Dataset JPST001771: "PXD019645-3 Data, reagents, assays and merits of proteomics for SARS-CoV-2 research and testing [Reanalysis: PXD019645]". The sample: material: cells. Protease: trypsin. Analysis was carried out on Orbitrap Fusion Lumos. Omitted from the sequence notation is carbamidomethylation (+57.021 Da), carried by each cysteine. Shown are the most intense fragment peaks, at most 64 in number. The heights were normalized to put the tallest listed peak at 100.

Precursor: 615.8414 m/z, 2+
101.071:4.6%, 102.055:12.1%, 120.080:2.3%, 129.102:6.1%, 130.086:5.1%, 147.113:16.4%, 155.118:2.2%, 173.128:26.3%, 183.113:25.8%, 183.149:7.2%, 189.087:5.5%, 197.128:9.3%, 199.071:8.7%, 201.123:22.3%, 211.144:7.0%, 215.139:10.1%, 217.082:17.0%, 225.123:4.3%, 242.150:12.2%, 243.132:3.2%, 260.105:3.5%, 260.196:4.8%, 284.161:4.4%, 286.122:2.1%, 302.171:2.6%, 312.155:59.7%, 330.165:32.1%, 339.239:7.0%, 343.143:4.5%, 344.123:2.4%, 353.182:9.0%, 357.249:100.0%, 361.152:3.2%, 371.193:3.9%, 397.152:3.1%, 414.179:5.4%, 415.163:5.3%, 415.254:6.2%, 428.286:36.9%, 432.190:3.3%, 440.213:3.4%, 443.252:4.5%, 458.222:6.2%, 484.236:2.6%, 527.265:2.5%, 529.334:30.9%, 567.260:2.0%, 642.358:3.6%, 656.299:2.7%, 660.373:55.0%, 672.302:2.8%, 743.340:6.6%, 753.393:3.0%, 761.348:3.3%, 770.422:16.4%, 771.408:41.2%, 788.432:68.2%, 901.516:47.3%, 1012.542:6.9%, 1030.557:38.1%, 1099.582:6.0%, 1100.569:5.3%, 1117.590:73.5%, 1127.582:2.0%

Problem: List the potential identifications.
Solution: ISEIQMTAPLK (firm)

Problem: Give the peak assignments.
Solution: 101.07 = immonium Q, 102.06 = immonium E, 129.10 = y1-18, 130.09 = y1-17, 147.11 = y1, 173.13 = a2, 183.11 = b2-18, 183.15 = int(PL-28), 189.09 = int(SE-28), 199.07 = int(SE-18), 201.12 = b2, 211.14 = int(PL), 215.14 = int(EI-28), 217.08 = int(SE), 225.12 = int(EI-18), 242.15 = int(IQ), 243.13 = int(EI), 260.11 = int(QM), 260.20 = y2, 302.17 = a3, 312.16 = b3-18, 330.17 = b3, 339.24 = y3-18, 343.14 = int(QMT-18), 353.18 = int(EIQ-18), 357.25 = y3, 361.15 = int(QMT), 371.19 = int(EIQ), 415.25 = a4, 428.29 = y4, 432.19 = int(QMTA), 443.25 = b4, 458.22 = int(SEIQ), 529.33 = y5, 642.36 = y6-18, 660.37 = y6, 770.42 = y7-18, 771.41 = y7-17, 788.43 = y7, 901.52 = y8, 1012.54 = y9-18, 1030.56 = y9, 1099.58 = y10-18, 1100.57 = y10-17, 1117.59 = y10

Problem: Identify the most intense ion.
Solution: The identity of the m/z 357.249 peak is y3: the last 3 residues (PLK), charge 1+.

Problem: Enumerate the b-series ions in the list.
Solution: b2, b3 and b4.